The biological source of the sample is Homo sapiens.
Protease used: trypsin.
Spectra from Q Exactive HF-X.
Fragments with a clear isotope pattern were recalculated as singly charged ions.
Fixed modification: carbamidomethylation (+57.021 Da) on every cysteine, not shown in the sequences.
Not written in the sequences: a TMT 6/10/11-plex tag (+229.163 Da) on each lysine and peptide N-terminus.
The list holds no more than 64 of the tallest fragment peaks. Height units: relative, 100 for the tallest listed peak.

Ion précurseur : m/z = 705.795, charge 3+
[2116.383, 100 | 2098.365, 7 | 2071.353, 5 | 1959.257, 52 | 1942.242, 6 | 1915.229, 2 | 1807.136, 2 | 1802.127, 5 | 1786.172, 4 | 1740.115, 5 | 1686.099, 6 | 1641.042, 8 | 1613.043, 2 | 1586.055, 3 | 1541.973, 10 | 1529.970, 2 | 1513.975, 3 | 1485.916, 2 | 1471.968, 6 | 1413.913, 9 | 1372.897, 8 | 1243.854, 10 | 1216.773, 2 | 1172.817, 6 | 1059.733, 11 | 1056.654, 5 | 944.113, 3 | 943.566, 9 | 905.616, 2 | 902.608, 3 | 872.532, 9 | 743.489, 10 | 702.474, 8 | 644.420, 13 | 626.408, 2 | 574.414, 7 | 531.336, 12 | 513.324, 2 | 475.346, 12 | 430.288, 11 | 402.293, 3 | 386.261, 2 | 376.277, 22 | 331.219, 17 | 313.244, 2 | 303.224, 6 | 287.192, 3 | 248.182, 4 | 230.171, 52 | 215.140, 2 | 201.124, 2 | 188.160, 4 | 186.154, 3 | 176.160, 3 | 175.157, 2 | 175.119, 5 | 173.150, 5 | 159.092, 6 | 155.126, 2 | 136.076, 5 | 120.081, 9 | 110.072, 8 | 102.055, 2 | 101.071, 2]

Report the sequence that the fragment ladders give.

At charge 3+, a precursor m/z of 705.795 gives a neutral mass of 2114.363 Da.

y series (read from the C-terminus; start 19.018, water plus a proton):
y1 376.277: +357.259 = K(+229.16)
y2 475.346: +99.069 = V
y3 574.414: +99.068 = V
y4 702.474: +128.060 = Q
y5 1059.733: +357.259 = K(+229.16)
y6 1172.817: +113.084 = L/I
y7 1243.854: +71.037 = A
y8 1372.897: +129.043 = E
y9 1471.968: +99.071 = V
y11 1686.099: +214.131 = maybe L/I + T; order not shown
From the last y ion up to MH+: 429.27 = maybe L/I + S, or T + V, after taking off the terminal +229.16; order not shown

Starting from a proton (1.007), the b series reads from the N-terminus:
b1 331.219: +330.212 = T with the terminal +229.16
b2 430.288: +99.069 = V
b3 531.336: +101.048 = T
b4 644.420: +113.084 = L/I
b5 743.489: +99.069 = V
b6 872.532: +129.043 = E
b7 943.566: +71.034 = A
b8 1056.654: +113.088 = L/I
b9 1413.913: +357.259 = K(+229.16)
b10 1541.973: +128.060 = Q
b11 1641.042: +99.069 = V
b12 1740.115: +99.073 = V
Spacing between the final b ion and MH+ minus water: 357.24 = K(+229.16)

Peptide matched to the spectrum: TVTLVEAIKQVVK, computed mass 2114.365 Da. Telling L from I takes more than these masses.

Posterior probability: 99%
Assigned peaks: 101.071 = Imm-Q, 102.055 = Imm-E, 201.124 = int. VT, 215.140 = int. TL, 230.171 = cleaved tag, 303.224 = a1, 331.219 = b1, 376.277 = y1, 402.293 = a2, 430.288 = b2, 475.346 = y2, 513.324 = b3-18, 531.336 = b3, 574.414 = y3, 626.408 = b4-18, 644.420 = b4, 702.474 = y4, 743.489 = b5, 872.532 = b6, 943.566 = b7, 1056.654 = b8, 1059.733 = y5, 1172.817 = y6, 1243.854 = y7, 1372.897 = y8, 1413.913 = b9, 1471.968 = y9, 1513.975 = a10, 1541.973 = b10, 1613.043 = a11, 1641.042 = b11, 1686.099 = y11, 1740.115 = b12